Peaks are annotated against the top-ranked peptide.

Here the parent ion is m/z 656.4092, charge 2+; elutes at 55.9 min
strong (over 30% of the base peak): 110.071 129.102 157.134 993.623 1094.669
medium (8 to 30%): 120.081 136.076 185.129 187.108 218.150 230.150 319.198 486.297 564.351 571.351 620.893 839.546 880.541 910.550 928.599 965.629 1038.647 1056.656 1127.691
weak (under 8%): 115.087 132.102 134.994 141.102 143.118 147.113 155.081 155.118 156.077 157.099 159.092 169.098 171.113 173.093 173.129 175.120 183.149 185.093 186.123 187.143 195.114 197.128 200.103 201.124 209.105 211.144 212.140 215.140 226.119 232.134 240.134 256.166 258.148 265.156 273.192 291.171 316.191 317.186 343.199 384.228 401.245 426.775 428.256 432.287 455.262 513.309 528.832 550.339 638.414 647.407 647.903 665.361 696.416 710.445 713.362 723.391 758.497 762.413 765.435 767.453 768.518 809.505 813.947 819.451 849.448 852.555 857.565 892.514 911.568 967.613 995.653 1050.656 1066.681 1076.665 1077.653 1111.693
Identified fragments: y2 218.15; y3 319.20; y4 432.29; y7 758.50; y8 857.57; y9 928.60; y10 1056.66; y10++ 528.83; y11 1127.69; y11++ 564.35; y12++ 620.89; b2 185.13; b3 256.17; b4 384.23; b5 455.26; b8 767.45; b9 880.54; b10 993.62; b11 1094.67; y2-NH3 201.12; y8-H2O 839.55; y9-NH3 911.57; y10-H2O 1038.65; b11-H2O 1076.67; b11-NH3 1077.65; a2 157.13; a10 965.63; a11 1066.68; precursor-H2O++ 647.41; precursor-NH3++ 647.90; int(AV-CO) 143.12; int(AV) 171.11; int(IT-CO) 187.14; int(IT-H2O) 197.13; int(AQ) 200.10; int(TK-H2O) 212.14; int(IT) 215.14; int(TK) 230.15
Shortlist:
#1 AIAQAVRGLITKA	secure
PTMs: none
Elemental formula: C58H106N18O16
Calculated monoisotopic mass: 1310.8034 Da
Precursor error: +0.3 ppm
Matched intensity: 52%
Protein match: Transketolase (TKT, P29401)
Residues: 611-623
Taxon: Homo sapiens
Order not shown by the fragments: R7-G8, K12-A13

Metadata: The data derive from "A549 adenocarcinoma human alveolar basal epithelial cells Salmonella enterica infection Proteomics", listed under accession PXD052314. Organisms in this study: Escherichia coli and Homo sapiens. Sample details: strain: A549; material: cells. Enzyme field: none; sample not digested. Acquired on Orbitrap Exploris 480 with HCD.